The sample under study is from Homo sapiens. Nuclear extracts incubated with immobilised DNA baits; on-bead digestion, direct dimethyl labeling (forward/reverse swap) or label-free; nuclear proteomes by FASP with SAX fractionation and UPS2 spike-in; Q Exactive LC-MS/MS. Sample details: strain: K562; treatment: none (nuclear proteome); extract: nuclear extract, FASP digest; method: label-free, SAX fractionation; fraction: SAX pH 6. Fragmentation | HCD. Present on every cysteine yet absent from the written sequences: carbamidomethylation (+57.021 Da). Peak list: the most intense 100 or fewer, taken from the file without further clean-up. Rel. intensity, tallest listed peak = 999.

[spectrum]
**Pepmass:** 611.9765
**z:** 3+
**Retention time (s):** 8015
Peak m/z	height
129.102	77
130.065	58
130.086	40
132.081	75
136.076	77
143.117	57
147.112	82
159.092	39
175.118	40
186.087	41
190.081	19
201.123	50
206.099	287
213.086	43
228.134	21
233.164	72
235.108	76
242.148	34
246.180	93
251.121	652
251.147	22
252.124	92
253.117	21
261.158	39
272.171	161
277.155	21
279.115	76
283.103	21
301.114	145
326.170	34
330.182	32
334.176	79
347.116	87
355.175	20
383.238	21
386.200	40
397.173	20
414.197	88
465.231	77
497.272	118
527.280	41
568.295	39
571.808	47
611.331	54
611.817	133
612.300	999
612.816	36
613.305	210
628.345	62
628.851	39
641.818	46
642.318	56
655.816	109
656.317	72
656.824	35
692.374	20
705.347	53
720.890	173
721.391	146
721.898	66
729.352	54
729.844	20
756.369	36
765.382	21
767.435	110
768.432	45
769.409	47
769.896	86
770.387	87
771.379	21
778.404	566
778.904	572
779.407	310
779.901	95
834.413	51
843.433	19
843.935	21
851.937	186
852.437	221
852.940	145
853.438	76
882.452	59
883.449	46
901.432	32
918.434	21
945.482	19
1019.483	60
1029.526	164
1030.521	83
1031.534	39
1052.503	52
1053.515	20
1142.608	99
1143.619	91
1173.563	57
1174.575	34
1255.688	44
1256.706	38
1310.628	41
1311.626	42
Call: MFN[+0.9840]GQLLFDRPMHVK, probability 0.99
Formula: C83H128N22O21S2; Mass error: +0.6 ppm; Protein match: Heterogeneous nuclear ribonucleoprotein M (HNRNPM, P52272); Protein's organism: Homo sapiens; Observed mass: 1832.908 Da
Ion assignments: y1-H2O 129.102; y1-NH3 130.086; y1 147.112; GQ internal 186.087; LF-CO internal 233.164; QL internal 242.148; y2 246.180; a2 251.121; a2 isotope 252.124; LF internal 261.158; b2 279.115; N[+0.9840]GQ internal 301.114; y3 383.238; N[+0.9840]GQL internal 414.197; y14+++ 568.295; y9++ 571.808; y10++ 628.345; y10++ isotope 628.851; y11++ 692.374; y12++ 720.890; y12++ isotope 721.391; y12++ 2nd isotope 721.898; y6 767.435; y6 isotope 768.432; y13-NH3++ 769.896; y13++ 778.404; y13++ isotope 778.904; y13++ 2nd isotope 779.407; y13++ 3rd isotope 779.901; y14-NH3++ 843.433; y14-NH3++ isotope 843.935; y14++ 851.937; y14++ isotope 852.437; y14++ 2nd isotope 852.940; y14++ 3rd isotope 853.438; y7 882.452; y7 isotope 883.449; y8 1029.526; y8 isotope 1030.521; y9 1142.608; y9 isotope 1143.619; y10 1255.688